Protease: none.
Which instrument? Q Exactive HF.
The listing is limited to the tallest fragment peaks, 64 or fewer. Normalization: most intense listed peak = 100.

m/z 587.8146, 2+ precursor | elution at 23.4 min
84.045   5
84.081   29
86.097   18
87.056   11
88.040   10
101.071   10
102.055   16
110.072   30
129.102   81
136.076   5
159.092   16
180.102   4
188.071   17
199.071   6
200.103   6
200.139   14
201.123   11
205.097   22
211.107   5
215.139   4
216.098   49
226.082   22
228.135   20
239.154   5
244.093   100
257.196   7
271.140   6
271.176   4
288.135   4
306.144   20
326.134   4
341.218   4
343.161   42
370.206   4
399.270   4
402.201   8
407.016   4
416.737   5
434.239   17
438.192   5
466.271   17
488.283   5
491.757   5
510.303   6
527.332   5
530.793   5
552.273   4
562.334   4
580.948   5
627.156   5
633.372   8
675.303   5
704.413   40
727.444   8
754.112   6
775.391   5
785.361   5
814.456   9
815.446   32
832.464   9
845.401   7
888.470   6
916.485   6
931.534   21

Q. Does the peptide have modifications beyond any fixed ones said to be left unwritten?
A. No, nothing to report.

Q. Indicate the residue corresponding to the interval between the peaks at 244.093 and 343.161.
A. Delta = 99.068; match: valine (V) (residue mass 99.068).

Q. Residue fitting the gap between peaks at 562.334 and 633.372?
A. The gap is 71.038, which matches alanine (A), residue mass 71.037.

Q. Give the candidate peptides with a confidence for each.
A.
1. NEVQAAKKTW (prob. 0.99)

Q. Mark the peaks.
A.
84.045,imm E-H2O
84.081,imm K-NH3
87.056,a1
101.071,imm Q
102.055,imm E
159.092,imm W
200.103,QA internal
200.139,AK internal
205.097,y1
216.098,a2
226.082,b2-H2O
228.135,VQ internal
244.093,b2
257.196,KK internal
271.140,QAA internal
271.176,AAK internal
288.135,y2-H2O
306.144,y2
326.134,b3-NH3
343.161,b3
370.206,VQAA internal
399.270,AAKK internal
416.737,y7 2+
434.239,y3
466.271,y8 2+
530.793,y9 2+
562.334,y4
633.372,y5
704.413,y6
814.456,y7-H2O
815.446,y7-NH3
832.464,y7
931.534,y8

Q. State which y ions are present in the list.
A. y1, y2, y3, y4, y5, y6, y7, y8 and y9.

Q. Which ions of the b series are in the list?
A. b2 and b3.